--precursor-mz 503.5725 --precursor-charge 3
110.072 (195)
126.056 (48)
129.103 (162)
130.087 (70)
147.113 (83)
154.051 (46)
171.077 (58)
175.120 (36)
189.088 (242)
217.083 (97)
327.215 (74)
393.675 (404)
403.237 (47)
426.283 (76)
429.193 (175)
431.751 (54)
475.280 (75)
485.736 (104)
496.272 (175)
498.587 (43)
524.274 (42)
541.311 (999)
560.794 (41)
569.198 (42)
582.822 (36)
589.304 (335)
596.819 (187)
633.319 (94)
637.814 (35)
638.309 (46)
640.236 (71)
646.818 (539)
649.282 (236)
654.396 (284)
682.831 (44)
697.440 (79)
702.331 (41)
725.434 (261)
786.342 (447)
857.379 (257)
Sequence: SEDGEGEYTLRPR
Assignment confidence: secure, 99%
Alternative assignments: none found
Chemical formula: C62H97N19O25
Cleavages seen: 6 of 12
Observed mass: 1507.696 Da
Fragment assignments:
110.072 (195) n/a
126.056 (48) n/a
129.103 (162) n/a
130.087 (70) n/a
147.113 (83) n/a
154.051 (46) n/a
171.077 (58) n/a
175.120 (36) y1
189.088 (242) a2
217.083 (97) b2
327.215 (74) n/a
393.675 (404) n/a
403.237 (47) y6^2+
426.283 (76) n/a
429.193 (175) n/a
431.751 (54) n/a
475.280 (75) n/a
485.736 (104) n/a
496.272 (175) y8^2+
498.587 (43) n/a
524.274 (42) n/a
541.311 (999) n/a
560.794 (41) y9^2+
569.198 (42) n/a
582.822 (36) n/a
589.304 (335) y10^2+
596.819 (187) n/a
633.319 (94) n/a
637.814 (35) y11-18^2+
638.309 (46) y11-17^2+
640.236 (71) n/a
646.818 (539) y11^2+
649.282 (236) n/a
654.396 (284) n/a
682.831 (44) n/a
697.440 (79) n/a
702.331 (41) y12-18^2+
725.434 (261) n/a
786.342 (447) n/a
857.379 (257) n/a

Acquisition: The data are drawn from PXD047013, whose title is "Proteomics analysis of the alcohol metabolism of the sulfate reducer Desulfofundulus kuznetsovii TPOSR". The origin of the sample is Desulfofundulus sp. TPOSR. Sample details: strain: TPOSR (DSM 110707); genome: GCF_011393055.1; material: cells; treatment: lactate (20 mM) as electron donor; time: mid-exponential phase. The enzyme used for digestion was trypsin. Instrument: Orbitrap Exploris 480; fragmentation: HCD.